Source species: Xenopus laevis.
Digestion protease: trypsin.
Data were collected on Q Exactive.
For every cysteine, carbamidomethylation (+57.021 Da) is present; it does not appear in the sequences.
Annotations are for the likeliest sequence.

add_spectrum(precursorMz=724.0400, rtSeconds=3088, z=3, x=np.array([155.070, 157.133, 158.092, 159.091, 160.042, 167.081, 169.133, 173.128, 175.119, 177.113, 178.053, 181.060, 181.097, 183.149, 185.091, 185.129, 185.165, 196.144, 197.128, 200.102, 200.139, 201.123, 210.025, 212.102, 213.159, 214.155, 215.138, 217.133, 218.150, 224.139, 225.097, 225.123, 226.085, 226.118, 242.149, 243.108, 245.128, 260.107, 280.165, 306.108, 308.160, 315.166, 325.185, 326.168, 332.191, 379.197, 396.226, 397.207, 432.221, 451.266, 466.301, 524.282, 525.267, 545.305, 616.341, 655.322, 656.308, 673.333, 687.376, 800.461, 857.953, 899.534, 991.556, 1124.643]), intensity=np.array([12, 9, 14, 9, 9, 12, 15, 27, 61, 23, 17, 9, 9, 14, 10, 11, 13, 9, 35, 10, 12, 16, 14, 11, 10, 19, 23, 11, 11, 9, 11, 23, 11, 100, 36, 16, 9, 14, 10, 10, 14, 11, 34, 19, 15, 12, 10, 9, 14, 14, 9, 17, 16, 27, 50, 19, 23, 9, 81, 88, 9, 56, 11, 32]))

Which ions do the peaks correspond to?
internal LA-CO (157.133) | y1-NH3+ (158.092) | y1+ (175.119) | internal LA (185.129) | internal VL-CO (185.165) | internal LT-H2O (197.128) | internal AQ (200.102) | internal NP (212.102) | internal VL (213.159) | a2+ (214.155) | internal LT (215.138) | b2-H2O+ (224.139) | b2-NH3+ (225.123) | internal PQ (226.118) | b2+ (242.149) | internal QN (243.108) | internal QM (260.107) | b3-H2O+ (325.185) | b3-NH3+ (326.168) | b4-H2O+ (396.226) | b4-NH3+ (397.207) | y3+ (432.221) | b5-H2O+ (524.282) | b5-NH3+ (525.267) | y4+ (545.305) | y5+ (616.341) | b6-H2O+ (655.322) | b6-NH3+ (656.308) | b6+ (673.333) | y6+ (687.376) | y7+ (800.461) | y8+ (899.534) | y10+ (1124.643)

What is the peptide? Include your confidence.
* QLTAQMMQNPQVLAALQER, firm, 99%